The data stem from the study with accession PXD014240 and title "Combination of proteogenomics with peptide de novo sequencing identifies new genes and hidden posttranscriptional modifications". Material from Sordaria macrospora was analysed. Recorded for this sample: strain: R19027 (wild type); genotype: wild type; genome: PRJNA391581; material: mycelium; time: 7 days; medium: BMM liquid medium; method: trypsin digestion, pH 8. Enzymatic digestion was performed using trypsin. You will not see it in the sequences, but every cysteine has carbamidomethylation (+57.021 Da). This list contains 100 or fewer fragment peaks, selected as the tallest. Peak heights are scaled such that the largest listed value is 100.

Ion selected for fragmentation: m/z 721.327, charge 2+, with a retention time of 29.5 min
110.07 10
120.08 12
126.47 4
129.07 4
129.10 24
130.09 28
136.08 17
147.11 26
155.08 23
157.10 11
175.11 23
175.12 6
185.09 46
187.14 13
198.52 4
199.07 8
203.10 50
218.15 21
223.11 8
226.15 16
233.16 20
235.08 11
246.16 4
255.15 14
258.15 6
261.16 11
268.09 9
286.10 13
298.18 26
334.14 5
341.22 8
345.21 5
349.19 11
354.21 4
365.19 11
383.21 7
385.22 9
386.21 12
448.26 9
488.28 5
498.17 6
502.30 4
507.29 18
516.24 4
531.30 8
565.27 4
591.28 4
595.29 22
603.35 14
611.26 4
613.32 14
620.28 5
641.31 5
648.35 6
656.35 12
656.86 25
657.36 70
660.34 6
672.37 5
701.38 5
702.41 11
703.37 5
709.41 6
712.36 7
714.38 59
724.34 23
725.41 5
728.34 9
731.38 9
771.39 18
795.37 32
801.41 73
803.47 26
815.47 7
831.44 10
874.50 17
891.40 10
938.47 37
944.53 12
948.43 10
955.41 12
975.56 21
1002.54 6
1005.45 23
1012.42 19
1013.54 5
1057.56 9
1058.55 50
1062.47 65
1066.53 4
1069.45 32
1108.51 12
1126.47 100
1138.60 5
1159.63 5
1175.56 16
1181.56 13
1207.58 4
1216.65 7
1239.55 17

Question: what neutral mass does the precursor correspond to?
1440.639 Da, obtained as 2 × (m/z − 1.00728).

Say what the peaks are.
129.10: y1-H2O | 130.09: y1-NH3 | 147.11: y1 | 175.11: a2 | 185.09: b2-H2O | 203.10: b2 | 218.15: y2 | 298.18: b3-H2O | 349.19: y3 | 448.26: y4 | 595.29: y5 | 620.28: y12^2 | 660.34: y6-CH4SO | 724.34: y6 | 795.37: y7 | 891.40: y8-CH4SO | 955.41: y8 | 1005.45: y10-CH4SO | 1012.42: y9 | 1062.47: y11-CH4SO | 1069.45: y10 | 1126.47: y11 | 1175.56: y12-CH4SO | 1239.55: y12

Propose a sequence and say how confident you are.
TTLGGGCAEM[Oxidation]VMAK
Estimated confidence: very likely
Other candidates: TTLGGGCAEMVM[Oxidation]AK (long shot)
The doubt is over which residue is modified.
Likely interfering peptide: SM[Oxidation]VSSYPGQQWR, charge 2, m/z 721.33; its peaks: 235.08: b2 | 334.14: b3 | 771.39: y6 | 1108.51: y9 | 1207.58: y10